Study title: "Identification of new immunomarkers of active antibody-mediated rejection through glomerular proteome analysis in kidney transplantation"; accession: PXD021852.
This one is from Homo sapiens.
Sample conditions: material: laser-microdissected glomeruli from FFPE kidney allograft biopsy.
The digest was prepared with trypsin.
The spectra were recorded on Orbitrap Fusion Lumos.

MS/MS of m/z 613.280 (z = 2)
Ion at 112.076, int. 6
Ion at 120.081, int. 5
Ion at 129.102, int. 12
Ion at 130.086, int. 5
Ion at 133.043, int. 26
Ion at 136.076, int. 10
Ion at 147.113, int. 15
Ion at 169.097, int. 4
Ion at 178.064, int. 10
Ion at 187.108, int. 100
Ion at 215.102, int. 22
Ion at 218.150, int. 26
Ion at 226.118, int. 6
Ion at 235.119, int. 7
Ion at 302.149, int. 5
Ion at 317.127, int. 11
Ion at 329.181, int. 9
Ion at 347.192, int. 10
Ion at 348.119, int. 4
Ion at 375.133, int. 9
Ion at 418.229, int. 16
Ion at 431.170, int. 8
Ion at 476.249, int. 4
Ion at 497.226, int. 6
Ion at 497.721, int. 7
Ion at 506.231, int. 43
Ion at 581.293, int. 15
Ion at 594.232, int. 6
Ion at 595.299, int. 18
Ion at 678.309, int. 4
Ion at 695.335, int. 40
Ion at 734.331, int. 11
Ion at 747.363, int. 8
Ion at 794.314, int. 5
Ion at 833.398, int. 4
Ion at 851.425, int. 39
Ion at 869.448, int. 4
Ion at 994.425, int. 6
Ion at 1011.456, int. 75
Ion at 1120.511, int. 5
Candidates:
1. DVC(+57.02)K(+27.99)NYAEAK, probability 90%
Mods: carbamidomethylation on C3 and formylation on K4
Chemical formula: C51H80N14O19S
Theoretical neutral mass: 1224.5445 Da
Explained intensity: 83%
Cleavages seen: 8 of 9
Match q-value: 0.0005
From protein: Albumin (ALB, P02768)
Order not fixed by the main ion series: D1-V2
Matched peaks: y1-H2O at 129.10; y1-NH3 at 130.09; Imm-C(cam) at 133.04; Imm-Y at 136.08; y1 at 147.11; a2 at 187.11; b2 at 215.10; y2 at 218.15; int C(+57.02)K(+27.99) at 317.13; y3-H2O at 329.18; y3 at 347.19; b3 at 375.13; y4 at 418.23; int C(+57.02)K(+27.99)N at 431.17; y8-H2O++ at 497.23; y8-NH3++ at 497.72; y8++ at 506.23; y5 at 581.29; int C(+57.02)K(+27.99)NY at 594.23; y6-NH3 at 678.31; y6 at 695.34; y7 at 851.43; y8-NH3 at 994.43; y8 at 1011.46